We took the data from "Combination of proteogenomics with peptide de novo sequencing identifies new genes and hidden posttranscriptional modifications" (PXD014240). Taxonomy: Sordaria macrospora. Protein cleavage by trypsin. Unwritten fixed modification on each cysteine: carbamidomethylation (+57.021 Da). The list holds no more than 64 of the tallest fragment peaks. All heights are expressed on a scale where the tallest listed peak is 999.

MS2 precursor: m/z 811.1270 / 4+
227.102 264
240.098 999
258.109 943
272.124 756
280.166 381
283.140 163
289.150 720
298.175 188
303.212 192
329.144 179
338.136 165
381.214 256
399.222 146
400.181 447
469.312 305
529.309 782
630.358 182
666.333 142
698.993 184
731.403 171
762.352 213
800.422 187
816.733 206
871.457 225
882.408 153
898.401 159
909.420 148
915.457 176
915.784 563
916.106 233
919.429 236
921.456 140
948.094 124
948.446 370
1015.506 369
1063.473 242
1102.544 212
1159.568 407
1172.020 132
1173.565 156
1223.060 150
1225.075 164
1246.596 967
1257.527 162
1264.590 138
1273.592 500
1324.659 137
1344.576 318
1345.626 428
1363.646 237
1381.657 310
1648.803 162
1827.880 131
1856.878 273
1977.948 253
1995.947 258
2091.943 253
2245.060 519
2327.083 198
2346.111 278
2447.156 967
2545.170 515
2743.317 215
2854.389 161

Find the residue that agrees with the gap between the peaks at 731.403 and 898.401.
Taking the difference yields 166.998, in agreement with serine (S) with phosphorylation, residue mass 166.998.

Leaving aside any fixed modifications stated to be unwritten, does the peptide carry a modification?
Yes, the peptide carries phosphorylation on S26.

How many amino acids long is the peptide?
It has 32 residues.

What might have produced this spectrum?
AAEQPTVTTGTETHATTTVSGSGSAS[Phospho]TTPERK, confident, 98%

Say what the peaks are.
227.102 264 internal-PE
240.098 999 internal-EQ-H2O
258.109 943 internal-EQ
272.124 756 b3
280.166 381 internal-PTV-H2O
283.140 163 unassigned
289.150 720 unassigned
298.175 188 internal-PTV
303.212 192 y2
329.144 179 internal-AEQ
338.136 165 unassigned
381.214 256 unassigned
399.222 146 internal-PTVT
400.181 447 b4
469.312 305 unassigned
529.309 782 y4
630.358 182 y5
666.333 142 unassigned
698.993 184 unassigned
731.403 171 y6
762.352 213 unassigned
800.422 187 y7-H3PO4
816.733 206 unassigned
871.457 225 y8-H3PO4
882.408 153 b9-NH3
898.401 159 y7
909.420 148 y18++
915.457 176 unassigned
915.784 563 unassigned
916.106 233 unassigned
919.429 236 unassigned
921.456 140 unassigned
948.094 124 y28+++
948.446 370 unassigned
1015.506 369 y10-H3PO4
1063.473 242 unassigned
1102.544 212 y11-H3PO4
1159.568 407 y12-H3PO4
1172.020 132 y23++
1173.565 156 y24-H3PO4++
1223.060 150 unassigned
1225.075 164 unassigned
1246.596 967 y13-H3PO4
1257.527 162 y12
1264.590 138 unassigned
1273.592 500 unassigned
1324.659 137 unassigned
1344.576 318 y13
1345.626 428 unassigned
1363.646 237 unassigned
1381.657 310 unassigned
1648.803 162 y17-H3PO4
1827.880 131 unassigned
1856.878 273 y19-H3PO4
1977.948 253 unassigned
1995.947 258 unassigned
2091.943 253 unassigned
2245.060 519 y23-H3PO4
2327.083 198 b25-NH3
2346.111 278 y24-H3PO4
2447.156 967 y25-H3PO4
2545.170 515 y25
2743.317 215 unassigned
2854.389 161 unassigned

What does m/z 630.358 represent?
The signal at m/z 630.358 corresponds to y5, namely the last 5 residues (TPERK), charge 1+.

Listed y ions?
y2, y4, y5, y6, y7, y12, y13, y18, y23, y25 and y28.

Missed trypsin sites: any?
No cut occurred after R31, so the count is 1.